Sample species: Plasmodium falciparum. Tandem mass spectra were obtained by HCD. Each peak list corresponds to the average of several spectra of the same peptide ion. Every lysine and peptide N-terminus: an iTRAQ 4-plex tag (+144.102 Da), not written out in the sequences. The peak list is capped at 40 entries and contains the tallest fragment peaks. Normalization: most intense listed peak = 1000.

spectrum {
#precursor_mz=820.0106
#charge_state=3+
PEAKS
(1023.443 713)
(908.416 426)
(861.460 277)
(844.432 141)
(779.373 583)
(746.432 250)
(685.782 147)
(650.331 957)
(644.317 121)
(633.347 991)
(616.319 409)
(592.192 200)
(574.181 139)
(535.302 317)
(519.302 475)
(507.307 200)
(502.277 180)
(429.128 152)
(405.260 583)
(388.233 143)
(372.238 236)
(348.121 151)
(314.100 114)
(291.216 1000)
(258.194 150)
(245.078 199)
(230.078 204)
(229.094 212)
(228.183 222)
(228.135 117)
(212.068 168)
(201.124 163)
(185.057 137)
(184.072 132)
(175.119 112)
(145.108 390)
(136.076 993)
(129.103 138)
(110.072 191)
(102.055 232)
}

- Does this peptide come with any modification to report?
  Yep: phosphorylation on S9.

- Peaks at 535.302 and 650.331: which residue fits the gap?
  The separation is 115.029, consistent with aspartate (D) at residue mass 115.027.

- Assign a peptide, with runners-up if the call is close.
  1. LNYDEEDYS[Phospho]DEDINNNK (high, 98%)

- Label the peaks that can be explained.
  {"102.055": "imm E", "136.076": "imm Y", "145.108": "whole tag", "228.135": "internal-IN", "229.094": "internal-NN", "245.078": "internal-DE", "258.194": "b1", "291.216": "y1", "372.238": "b2", "388.233": "y2-NH3", "405.260": "y2", "502.277": "y3-NH3", "507.307": "a3", "519.302": "y3", "535.302": "b3", "616.319": "y4-NH3", "633.347": "y4", "650.331": "b4", "746.432": "y5", "779.373": "b5", "844.432": "y6-NH3", "861.460": "y6", "908.416": "b6", "1023.443": "b7"}

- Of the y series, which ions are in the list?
  y1, y2, y3, y4, y5 and y6.

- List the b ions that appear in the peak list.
  b1, b2, b3, b4, b5, b6 and b7.

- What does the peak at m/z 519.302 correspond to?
  The identity of the m/z 519.302 peak is y3: the last 3 residues (NNK), charge 1+.